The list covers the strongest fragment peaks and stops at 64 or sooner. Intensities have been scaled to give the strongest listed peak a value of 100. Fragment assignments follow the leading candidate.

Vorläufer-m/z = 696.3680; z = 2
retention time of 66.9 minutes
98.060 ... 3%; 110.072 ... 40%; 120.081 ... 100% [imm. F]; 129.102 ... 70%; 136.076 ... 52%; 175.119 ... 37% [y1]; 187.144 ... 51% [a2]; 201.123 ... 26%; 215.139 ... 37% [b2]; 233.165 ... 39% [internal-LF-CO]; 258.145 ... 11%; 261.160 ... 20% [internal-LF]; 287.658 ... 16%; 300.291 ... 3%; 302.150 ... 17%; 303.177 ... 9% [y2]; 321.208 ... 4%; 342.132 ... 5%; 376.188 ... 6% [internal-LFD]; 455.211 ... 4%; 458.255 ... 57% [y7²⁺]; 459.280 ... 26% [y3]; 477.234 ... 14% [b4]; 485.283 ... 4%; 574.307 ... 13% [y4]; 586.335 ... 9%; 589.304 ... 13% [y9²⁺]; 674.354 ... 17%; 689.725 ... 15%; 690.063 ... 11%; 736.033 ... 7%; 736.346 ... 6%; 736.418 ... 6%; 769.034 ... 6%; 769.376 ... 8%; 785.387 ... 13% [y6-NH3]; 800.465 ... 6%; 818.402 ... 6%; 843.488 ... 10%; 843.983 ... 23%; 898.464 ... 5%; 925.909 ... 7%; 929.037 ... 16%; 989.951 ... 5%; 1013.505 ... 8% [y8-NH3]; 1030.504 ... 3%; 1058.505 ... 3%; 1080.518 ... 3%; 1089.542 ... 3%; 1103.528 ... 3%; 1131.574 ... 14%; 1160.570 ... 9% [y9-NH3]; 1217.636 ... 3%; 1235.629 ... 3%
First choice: TLFDILDDRQR, 99%
Mass error: +0.7 ppm; Explained intensity: 50%; Backbone bonds with an ion: 6 of 10; Organism: Mus musculus; Observed mass: 1390.721 Da

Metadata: The sample is from Mus musculus. Sample details: material: nuclear extract; extract: GFP-trap immunoprecipitate. Digestion enzyme: trypsin. Mass spectrometer: Q Exactive HF-X. Fragmentation method: HCD.